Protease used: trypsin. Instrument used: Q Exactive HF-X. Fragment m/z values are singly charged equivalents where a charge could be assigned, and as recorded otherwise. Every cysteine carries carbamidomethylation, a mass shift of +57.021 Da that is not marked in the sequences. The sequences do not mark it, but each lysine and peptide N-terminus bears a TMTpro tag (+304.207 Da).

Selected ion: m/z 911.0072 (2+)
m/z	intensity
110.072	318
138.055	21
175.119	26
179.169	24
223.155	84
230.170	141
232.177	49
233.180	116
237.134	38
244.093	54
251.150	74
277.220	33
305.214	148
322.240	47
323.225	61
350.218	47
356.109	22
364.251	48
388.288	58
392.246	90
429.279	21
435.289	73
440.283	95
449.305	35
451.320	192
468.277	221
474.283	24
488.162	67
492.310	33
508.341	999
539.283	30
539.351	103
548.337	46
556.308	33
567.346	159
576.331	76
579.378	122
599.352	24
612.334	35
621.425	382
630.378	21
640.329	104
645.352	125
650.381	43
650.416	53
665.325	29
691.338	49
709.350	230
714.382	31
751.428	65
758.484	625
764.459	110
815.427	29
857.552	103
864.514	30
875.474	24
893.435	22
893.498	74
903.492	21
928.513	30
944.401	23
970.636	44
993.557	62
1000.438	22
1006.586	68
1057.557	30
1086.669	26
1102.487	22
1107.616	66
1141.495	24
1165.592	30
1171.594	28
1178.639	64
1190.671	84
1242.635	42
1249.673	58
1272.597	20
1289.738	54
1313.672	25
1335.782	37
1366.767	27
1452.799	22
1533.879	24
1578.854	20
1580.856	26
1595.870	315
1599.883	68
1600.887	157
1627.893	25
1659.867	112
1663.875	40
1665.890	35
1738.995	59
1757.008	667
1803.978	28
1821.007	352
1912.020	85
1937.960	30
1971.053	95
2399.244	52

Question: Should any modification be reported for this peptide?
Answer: Yes, the peptide is modified: oxidation on M3.

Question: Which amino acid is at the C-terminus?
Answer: Lysine [K].

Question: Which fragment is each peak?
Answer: whole tag = 305.214 | a(1) = 440.283 | y(1) = 451.320 | b(1) = 468.277 | y(2) = 508.341 | a(2) = 539.351 | b(2) = 567.346 | y(3) = 579.378 | b(3)-CH4SO = 650.381 | y(4) = 650.416 | b(3) = 714.382 | b(4)-CH4SO = 751.428 | y(5) = 764.459 | b(4) = 815.427 | b(5)-CH4SO = 864.514 | y(6) = 893.498 | b(5) = 928.513 | b(6)-CH4SO = 993.557 | y(7) = 1006.586 | b(6) = 1057.557 | b(7) = 1171.594 | b(8)-CH4SO = 1178.639 | y(9)-CH4SO = 1190.671 | b(8) = 1242.635 | b(9)-CH4SO = 1249.673 | y(10)-CH4SO = 1289.738 | b(9) = 1313.672 | precursor = 1821.007

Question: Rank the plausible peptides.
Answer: YVM[+15.9949]TLENAAGK [firm, 99%]